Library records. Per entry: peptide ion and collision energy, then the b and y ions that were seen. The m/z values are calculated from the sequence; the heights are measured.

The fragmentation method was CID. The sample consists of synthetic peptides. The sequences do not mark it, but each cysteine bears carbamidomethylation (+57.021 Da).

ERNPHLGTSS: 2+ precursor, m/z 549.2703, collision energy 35
#1 Mz=193.082; i=72; ann=y(2)
#2 Mz=286.151; i=96; ann=b(2)
#3 Mz=301.151; i=9; ann=y(6)(2+)
#4 Mz=317.656; i=170; ann=b(5)(2+)
#5 Mz=351.151; i=91; ann=y(4)
#6 Mz=374.198; i=371; ann=b(6)(2+)
#7 Mz=400.194; i=194; ann=b(3)
#8 Mz=402.709; i=387; ann=b(7)(2+)
#9 Mz=406.698; i=15; ann=y(8)(2+)
#10 Mz=453.233; i=622; ann=b(8)(2+)
#11 Mz=464.235; i=362; ann=y(5)
#12 Mz=484.749; i=518; ann=y(9)(2+)
#13 Mz=496.749; i=592; ann=b(9)(2+)
#14 Mz=497.247; i=592; ann=b(4)
#15 Mz=601.294; i=88; ann=y(6)
#16 Mz=634.306; i=999; ann=b(5)
#17 Mz=698.347; i=206; ann=y(7)
#18 Mz=747.390; i=802; ann=b(6)
#19 Mz=804.411; i=101; ann=b(7)
#20 Mz=812.390; i=55; ann=y(8)
#21 Mz=905.459; i=26; ann=b(8)
#22 Mz=968.491; i=2; ann=y(9)
#23 Mz=992.491; i=2; ann=b(9)

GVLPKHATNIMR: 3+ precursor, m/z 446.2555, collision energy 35
#1 Mz=157.097; i=25; ann=b(2)
#2 Mz=175.119; i=18; ann=y(1)
#3 Mz=210.125; i=2; ann=y(3)(2+)
#4 Mz=248.168; i=12; ann=b(5)(2+)
#5 Mz=267.147; i=1; ann=y(4)(2+)
#6 Mz=270.181; i=32; ann=b(3)
#7 Mz=306.159; i=11; ann=y(2)
#8 Mz=317.671; i=29; ann=y(5)(2+)
#9 Mz=352.216; i=16; ann=b(7)(2+)
#10 Mz=353.189; i=10; ann=y(6)(2+)
#11 Mz=367.234; i=26; ann=b(4)
#12 Mz=402.740; i=999; ann=b(8)(2+)
#13 Mz=419.243; i=32; ann=y(3)
#14 Mz=421.719; i=101; ann=y(7)(2+)
#15 Mz=485.766; i=10; ann=y(8)(2+)
#16 Mz=495.329; i=13; ann=b(5)
#17 Mz=516.303; i=14; ann=b(10)(2+)
#18 Mz=533.286; i=45; ann=y(4)
#19 Mz=534.293; i=328; ann=y(9)(2+)
#20 Mz=581.824; i=39; ann=b(11)(2+)
#21 Mz=590.835; i=192; ann=y(10)(2+)
#22 Mz=632.388; i=19; ann=b(6)
#23 Mz=634.334; i=19; ann=y(5)
#24 Mz=640.369; i=21; ann=y(11)(2+)
#25 Mz=703.425; i=7; ann=b(7)
#26 Mz=705.371; i=13; ann=y(6)
#27 Mz=804.473; i=1; ann=b(8)
#28 Mz=842.430; i=16; ann=y(7)

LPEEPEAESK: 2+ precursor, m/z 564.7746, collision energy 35
#1 Mz=211.144; i=33; ann=b(2)
#2 Mz=234.145; i=83; ann=y(2)
#3 Mz=282.137; i=1; ann=y(5)(2+)
#4 Mz=330.664; i=47; ann=y(6)(2+)
#5 Mz=340.187; i=29; ann=b(3)
#6 Mz=363.187; i=10; ann=y(3)
#7 Mz=395.185; i=1; ann=y(7)(2+)
#8 Mz=434.225; i=50; ann=y(4)
#9 Mz=459.706; i=5; ann=y(8)(2+)
#10 Mz=469.229; i=101; ann=b(4)
#11 Mz=508.233; i=999; ann=y(9)(2+)
#12 Mz=660.320; i=253; ann=y(6)
#13 Mz=695.325; i=24; ann=b(6)
#14 Mz=766.362; i=9; ann=b(7)
#15 Mz=789.362; i=99; ann=y(7)
#16 Mz=895.404; i=107; ann=b(8)
#17 Mz=918.405; i=192; ann=y(8)
#18 Mz=982.436; i=12; ann=b(9)
#19 Mz=1015.458; i=47; ann=y(9)

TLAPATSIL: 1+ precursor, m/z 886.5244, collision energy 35
#1 Mz=286.176; i=3; ann=b(3)
#2 Mz=332.218; i=1; ann=y(3)
#3 Mz=383.229; i=3; ann=b(4)
#4 Mz=433.266; i=14; ann=y(4)
#5 Mz=454.266; i=45; ann=b(5)
#6 Mz=504.303; i=2; ann=y(5)
#7 Mz=555.314; i=77; ann=b(6)
#8 Mz=601.356; i=999; ann=y(6)
#9 Mz=642.346; i=128; ann=b(7)
#10 Mz=672.393; i=339; ann=y(7)
#11 Mz=755.430; i=595; ann=b(8)
#12 Mz=785.477; i=1; ann=y(8)

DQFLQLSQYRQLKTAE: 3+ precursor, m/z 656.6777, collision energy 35
#1 Mz=219.098; i=2; ann=y(2)
#2 Mz=224.624; i=1; ann=y(4)(2+)
#3 Mz=244.093; i=171; ann=b(2)
#4 Mz=281.166; i=1; ann=y(5)(2+)
#5 Mz=320.145; i=6; ann=y(3)
#6 Mz=345.195; i=11; ann=y(6)(2+)
#7 Mz=391.161; i=159; ann=b(3)
#8 Mz=423.246; i=22; ann=y(7)(2+)
#9 Mz=448.240; i=14; ann=y(4)
#10 Mz=504.777; i=190; ann=y(8)(2+)
#11 Mz=561.324; i=10; ann=y(5)
#12 Mz=568.807; i=76; ann=y(9)(2+)
#13 Mz=612.323; i=256; ann=y(10)(2+)
#14 Mz=632.304; i=52; ann=b(5)
#15 Mz=640.325; i=25; ann=b(10)(2+)
#16 Mz=668.865; i=197; ann=y(11)(2+)
#17 Mz=689.383; i=16; ann=y(6)
#18 Mz=704.354; i=16; ann=b(11)(2+)
#19 Mz=732.894; i=466; ann=y(12)(2+)
#20 Mz=745.388; i=83; ann=b(6)
#21 Mz=760.896; i=31; ann=b(12)(2+)
#22 Mz=789.436; i=426; ann=y(13)(2+)
#23 Mz=824.944; i=5; ann=b(13)(2+)
#24 Mz=832.420; i=28; ann=b(7)
#25 Mz=845.484; i=19; ann=y(7)
#26 Mz=862.970; i=999; ann=y(14)(2+)
#27 Mz=875.468; i=16; ann=b(14)(2+)
#28 Mz=910.986; i=79; ann=b(15)(2+)
#29 Mz=960.479; i=23; ann=b(8)
#30 Mz=1008.547; i=1; ann=y(8)
#31 Mz=1123.542; i=8; ann=b(9)
#32 Mz=1136.606; i=1; ann=y(9)
#33 Mz=1223.638; i=1; ann=y(10)
#34 Mz=1279.643; i=1; ann=b(10)
#35 Mz=1336.722; i=1; ann=y(11)
#36 Mz=1407.702; i=1; ann=b(11)
#37 Mz=1520.786; i=1; ann=b(12)

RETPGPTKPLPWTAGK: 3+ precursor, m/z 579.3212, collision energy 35
#1 Mz=194.103; i=1; ann=b(3)(2+)
#2 Mz=204.134; i=19; ann=y(2)
#3 Mz=271.140; i=2; ann=b(5)(2+)
#4 Mz=275.171; i=29; ann=y(3)
#5 Mz=281.653; i=1; ann=y(5)(2+)
#6 Mz=286.151; i=20; ann=b(2)
#7 Mz=319.666; i=9; ann=b(6)(2+)
#8 Mz=330.179; i=34; ann=y(6)(2+)
#9 Mz=370.190; i=17; ann=b(7)(2+)
#10 Mz=376.219; i=38; ann=y(4)
#11 Mz=386.721; i=10; ann=y(7)(2+)
#12 Mz=387.199; i=169; ann=b(3)
#13 Mz=434.238; i=15; ann=b(8)(2+)
#14 Mz=435.248; i=85; ann=y(8)(2+)
#15 Mz=482.764; i=50; ann=b(9)(2+)
#16 Mz=484.251; i=11; ann=b(4)
#17 Mz=499.295; i=88; ann=y(9)(2+)
#18 Mz=539.306; i=57; ann=b(10)(2+)
#19 Mz=541.273; i=270; ann=b(5)
#20 Mz=549.819; i=18; ann=y(10)(2+)
#21 Mz=562.298; i=28; ann=y(5)
#22 Mz=598.345; i=21; ann=y(11)(2+)
#23 Mz=638.326; i=27; ann=b(6)
#24 Mz=659.351; i=434; ann=y(6)
#25 Mz=675.382; i=26; ann=y(13)(2+)
#26 Mz=680.872; i=36; ann=b(12)(2+)
#27 Mz=731.396; i=25; ann=b(13)(2+)
#28 Mz=739.373; i=581; ann=b(7)
#29 Mz=766.915; i=78; ann=b(14)(2+)
#30 Mz=772.435; i=54; ann=y(7)
#31 Mz=790.428; i=12; ann=y(15)(2+)
#32 Mz=795.425; i=61; ann=b(15)(2+)
#33 Mz=867.468; i=254; ann=b(8)
#34 Mz=869.488; i=999; ann=y(8)
#35 Mz=964.521; i=1; ann=b(9)
#36 Mz=997.583; i=23; ann=y(9)
#37 Mz=1077.605; i=9; ann=b(10)
#38 Mz=1098.631; i=10; ann=y(10)
#39 Mz=1195.683; i=1; ann=y(11)
#40 Mz=1252.705; i=2; ann=y(12)

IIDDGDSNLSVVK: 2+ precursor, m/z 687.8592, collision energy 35
#1 Mz=227.175; i=101; ann=b(2)
#2 Mz=246.181; i=40; ann=y(2)
#3 Mz=342.202; i=62; ann=b(3)
#4 Mz=345.250; i=25; ann=y(3)
#5 Mz=432.282; i=125; ann=y(4)
#6 Mz=457.229; i=64; ann=b(4)
#7 Mz=459.748; i=1; ann=y(9)(2+)
#8 Mz=514.251; i=21; ann=b(5)
#9 Mz=517.262; i=8; ann=y(10)(2+)
#10 Mz=545.366; i=35; ann=y(5)
#11 Mz=574.775; i=61; ann=y(11)(2+)
#12 Mz=629.278; i=64; ann=b(6)
#13 Mz=631.317; i=95; ann=y(12)(2+)
#14 Mz=659.409; i=38; ann=y(6)
#15 Mz=716.310; i=16; ann=b(7)
#16 Mz=746.441; i=116; ann=y(7)
#17 Mz=830.353; i=25; ann=b(8)
#18 Mz=861.468; i=67; ann=y(8)
#19 Mz=918.489; i=184; ann=y(9)
#20 Mz=943.437; i=78; ann=b(9)
#21 Mz=1030.469; i=25; ann=b(10)
#22 Mz=1033.516; i=171; ann=y(10)
#23 Mz=1129.537; i=63; ann=b(11)
#24 Mz=1148.543; i=999; ann=y(11)
#25 Mz=1228.606; i=68; ann=b(12)
#26 Mz=1261.627; i=16; ann=y(12)

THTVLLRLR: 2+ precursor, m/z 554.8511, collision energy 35
#1 Mz=175.119; i=571; ann=y(1)
#2 Mz=220.119; i=27; ann=b(4)(2+)
#3 Mz=239.114; i=658; ann=b(2)
#4 Mz=279.198; i=99; ann=y(4)(2+)
#5 Mz=288.203; i=306; ann=y(2)
#6 Mz=333.203; i=65; ann=b(6)(2+)
#7 Mz=340.162; i=437; ann=b(3)
#8 Mz=385.274; i=411; ann=y(6)(2+)
#9 Mz=411.253; i=205; ann=b(7)(2+)
#10 Mz=435.798; i=701; ann=y(7)(2+)
#11 Mz=439.230; i=313; ann=b(4)
#12 Mz=444.304; i=334; ann=y(3)
#13 Mz=504.327; i=999; ann=y(8)(2+)
#14 Mz=552.314; i=19; ann=b(5)
#15 Mz=557.388; i=14; ann=y(4)
#16 Mz=665.398; i=182; ann=b(6)
#17 Mz=670.472; i=510; ann=y(5)
#18 Mz=769.541; i=541; ann=y(6)
#19 Mz=821.499; i=432; ann=b(7)
#20 Mz=870.588; i=532; ann=y(7)
#21 Mz=934.583; i=709; ann=b(8)

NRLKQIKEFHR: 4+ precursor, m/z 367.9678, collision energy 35
#1 Mz=136.079; i=33; ann=b(2)(2+)
#2 Mz=156.593; i=195; ann=y(2)(2+)
#3 Mz=171.448; i=70; ann=b(4)(3+)
#4 Mz=175.119; i=609; ann=y(1)
#5 Mz=196.768; i=63; ann=y(4)(3+)
#6 Mz=214.134; i=47; ann=b(5)(3+)
#7 Mz=230.127; i=728; ann=y(3)(2+)
#8 Mz=251.829; i=49; ann=b(6)(3+)
#9 Mz=256.669; i=71; ann=b(4)(2+)
#10 Mz=271.151; i=473; ann=b(2)
#11 Mz=277.161; i=68; ann=y(6)(3+)
#12 Mz=294.527; i=380; ann=b(7)(3+)
#13 Mz=294.648; i=380; ann=y(4)(2+)
#14 Mz=312.178; i=748; ann=y(2)
#15 Mz=319.847; i=194; ann=y(7)(3+)
#16 Mz=320.698; i=233; ann=b(5)(2+)
#17 Mz=337.542; i=156; ann=b(8)(3+)
#18 Mz=358.696; i=738; ann=y(5)(2+)
#19 Mz=362.545; i=108; ann=y(8)(3+)
#20 Mz=377.240; i=203; ann=b(6)(2+)
#21 Mz=384.235; i=396; ann=b(3)
#22 Mz=386.565; i=549; ann=b(9)(3+)
#23 Mz=400.240; i=150; ann=y(9)(3+)
#24 Mz=415.238; i=461; ann=y(6)(2+)
#25 Mz=432.251; i=999; ann=b(10)(3+)
#26 Mz=441.288; i=372; ann=b(7)(2+)
#27 Mz=452.274; i=294; ann=y(10)(3+)
#28 Mz=459.246; i=443; ann=y(3)
#29 Mz=479.267; i=392; ann=y(7)(2+)
#30 Mz=505.809; i=285; ann=b(8)(2+)
#31 Mz=512.330; i=586; ann=b(4)
#32 Mz=543.314; i=98; ann=y(8)(2+)
#33 Mz=579.343; i=62; ann=b(9)(2+)
#34 Mz=588.289; i=280; ann=y(4)
#35 Mz=640.389; i=45; ann=b(5)
#36 Mz=647.873; i=7; ann=b(10)(2+)
#37 Mz=716.384; i=49; ann=y(5)
#38 Mz=753.473; i=38; ann=b(6)
#39 Mz=829.468; i=1; ann=y(6)